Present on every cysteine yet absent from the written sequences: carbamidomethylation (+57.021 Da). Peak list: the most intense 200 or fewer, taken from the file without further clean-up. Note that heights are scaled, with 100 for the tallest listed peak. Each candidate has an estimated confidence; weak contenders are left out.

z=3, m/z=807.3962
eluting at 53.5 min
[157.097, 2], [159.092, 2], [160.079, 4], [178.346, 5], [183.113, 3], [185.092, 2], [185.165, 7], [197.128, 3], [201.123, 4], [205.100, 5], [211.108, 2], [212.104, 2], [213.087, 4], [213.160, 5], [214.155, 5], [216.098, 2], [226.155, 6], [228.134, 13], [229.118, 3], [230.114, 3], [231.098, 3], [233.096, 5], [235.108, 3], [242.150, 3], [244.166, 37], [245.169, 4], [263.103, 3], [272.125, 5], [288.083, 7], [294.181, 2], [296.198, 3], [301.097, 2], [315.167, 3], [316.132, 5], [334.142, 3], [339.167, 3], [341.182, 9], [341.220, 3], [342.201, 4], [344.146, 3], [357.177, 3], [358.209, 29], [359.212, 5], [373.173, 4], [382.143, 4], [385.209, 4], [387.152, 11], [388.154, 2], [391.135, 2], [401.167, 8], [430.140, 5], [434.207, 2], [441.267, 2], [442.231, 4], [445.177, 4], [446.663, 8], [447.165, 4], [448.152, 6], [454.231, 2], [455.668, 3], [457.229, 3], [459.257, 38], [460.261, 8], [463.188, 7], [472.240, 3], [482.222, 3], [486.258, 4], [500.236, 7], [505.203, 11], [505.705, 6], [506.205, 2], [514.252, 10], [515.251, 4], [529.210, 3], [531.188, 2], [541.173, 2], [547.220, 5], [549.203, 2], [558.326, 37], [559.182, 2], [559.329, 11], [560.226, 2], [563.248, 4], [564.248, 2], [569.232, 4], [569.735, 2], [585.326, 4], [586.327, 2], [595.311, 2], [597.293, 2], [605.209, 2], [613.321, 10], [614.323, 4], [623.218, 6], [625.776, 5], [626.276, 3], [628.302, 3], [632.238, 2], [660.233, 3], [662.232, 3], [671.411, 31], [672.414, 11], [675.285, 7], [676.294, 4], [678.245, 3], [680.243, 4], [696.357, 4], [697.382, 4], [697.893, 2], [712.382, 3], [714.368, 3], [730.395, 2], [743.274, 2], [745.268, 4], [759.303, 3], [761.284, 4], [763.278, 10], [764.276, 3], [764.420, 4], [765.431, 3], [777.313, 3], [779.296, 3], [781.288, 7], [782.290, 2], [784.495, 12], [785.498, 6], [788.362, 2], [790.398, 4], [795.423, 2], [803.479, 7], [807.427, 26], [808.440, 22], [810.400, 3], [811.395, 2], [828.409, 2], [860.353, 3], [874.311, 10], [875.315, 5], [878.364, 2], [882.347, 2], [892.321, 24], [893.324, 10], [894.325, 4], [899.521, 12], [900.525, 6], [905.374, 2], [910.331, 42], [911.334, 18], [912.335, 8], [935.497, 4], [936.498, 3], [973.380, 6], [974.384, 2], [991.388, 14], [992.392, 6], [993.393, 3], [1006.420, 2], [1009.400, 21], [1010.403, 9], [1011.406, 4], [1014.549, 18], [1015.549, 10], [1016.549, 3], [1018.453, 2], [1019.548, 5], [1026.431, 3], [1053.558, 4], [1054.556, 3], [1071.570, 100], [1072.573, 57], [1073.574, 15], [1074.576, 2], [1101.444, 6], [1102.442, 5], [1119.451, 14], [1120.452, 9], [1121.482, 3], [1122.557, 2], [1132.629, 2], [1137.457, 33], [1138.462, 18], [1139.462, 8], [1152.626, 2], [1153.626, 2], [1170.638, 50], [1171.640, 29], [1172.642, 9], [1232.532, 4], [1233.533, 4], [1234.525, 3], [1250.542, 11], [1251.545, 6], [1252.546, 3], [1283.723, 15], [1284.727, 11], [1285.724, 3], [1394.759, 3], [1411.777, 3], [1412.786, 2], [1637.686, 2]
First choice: MTTECGTEVQIVGDDLLVTNPK 99%
Modified residues: only the fixed ones
Precursor error: +2.4 ppm
Intensity explained: 73%
Neutral mass: 2419.167 Da
Stretches of unproven order: M1-T2, P21-K22
Ions assigned:
- int(VG), 157.097
- int(VT-H2O), 183.113
- int(IV-CO), 185.165
- int(VT), 201.123
- a2, 205.100
- int(EV-H2O), 211.108
- int(NP), 212.104
- int(TE-H2O), 213.087
- int(IV), 213.160
- int(QI-CO), 214.155
- int(TN), 216.098
- y2-H2O, 226.155
- int(VQ), 228.134
- int(EV), 229.118
- int(TE), 231.098
- b2, 233.096
- int(QI), 242.150
- y2, 244.166
- y2 iso1, 245.169
- int(VGD), 272.125
- int(GDD), 288.083
- int(VTN), 315.167
- b3-H2O, 316.132
- b3, 334.142
- int(EVQ-H2O), 339.167
- y3-NH3, 341.182
- int(VQI), 341.220
- int(DLL), 342.201
- int(DDL), 344.146
- int(EVQ), 357.177
- y3, 358.209
- y3 iso1, 359.212
- int(IVGD), 385.209
- int(VGDD), 387.152
- int(VGDD) iso1, 388.154
- int(GDDL), 401.167
- y4-NH3, 442.231
- b4-H2O, 445.177
- int(TECG), 448.152
- int(DDLL), 457.229
- y4, 459.257
- y4 iso1, 460.261
- b4, 463.188
- y5, 558.326
- y5 iso1, 559.329
- b5-H2O, 605.209
- b5, 623.218
- b6-H2O, 662.232
- y6, 671.411
- y6 iso1, 672.414
- b6, 680.243
- b7-H2O, 763.278
- b7-H2O iso1, 764.276
- b7, 781.288
- b7 iso1, 782.290
- y7, 784.495
- y7 iso1, 785.498
- b8-H2O, 892.321
- b8-H2O iso1, 893.324
- b8-H2O iso2, 894.325
- y8, 899.521
- y8 iso1, 900.525
- b8, 910.331
- b8 iso1, 911.334
- b8 iso2, 912.335
- b9-H2O, 991.388
- b9-H2O iso1, 992.392
- b9-H2O iso2, 993.393
- b9, 1009.400
- b9 iso1, 1010.403
- b9 iso2, 1011.406
- y9, 1014.549
- y9 iso1, 1015.549
- y9 iso2, 1016.549
- y10-H2O, 1053.558
- y10-H2O iso1, 1054.556
- y10, 1071.570
- y10 iso1, 1072.573
- y10 iso2, 1073.574
- y10 iso3, 1074.576
- b10-H2O, 1119.451
- b10-H2O iso1, 1120.452
- b10, 1137.457
- b10 iso1, 1138.462
- b10 iso2, 1139.462
- y11-H2O, 1152.626
- y11-H2O iso1, 1153.626
- y11, 1170.638
- y11 iso1, 1171.640
- y11 iso2, 1172.642
- b11-H2O, 1232.532
- b11-H2O iso1, 1233.533
- b11, 1250.542
- b11 iso1, 1251.545
- b11 iso2, 1252.546
- y12, 1283.723
- y12 iso1, 1284.727
- y12 iso2, 1285.724
- y13-NH3, 1394.759
- y13, 1411.777
- y13 iso1, 1412.786

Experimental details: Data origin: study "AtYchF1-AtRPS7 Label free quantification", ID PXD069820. Sample from Arabidopsis thaliana. Label-free proteomics of Arabidopsis seedlings overexpressing AtYchF1 or AtRPS7 in their respective knockdown mutant backgrounds. Lines expressing interaction-deficient mutant forms are included to assess the functional significance of the YchF1–RPS7 interaction, with Columbia wild type as a control. Sample conditions: material: whole seedlings; time: 11 days old. Digestion protease: trypsin. Mass spectrometer: Orbitrap Fusion Lumos. Fragmentation method: HCD.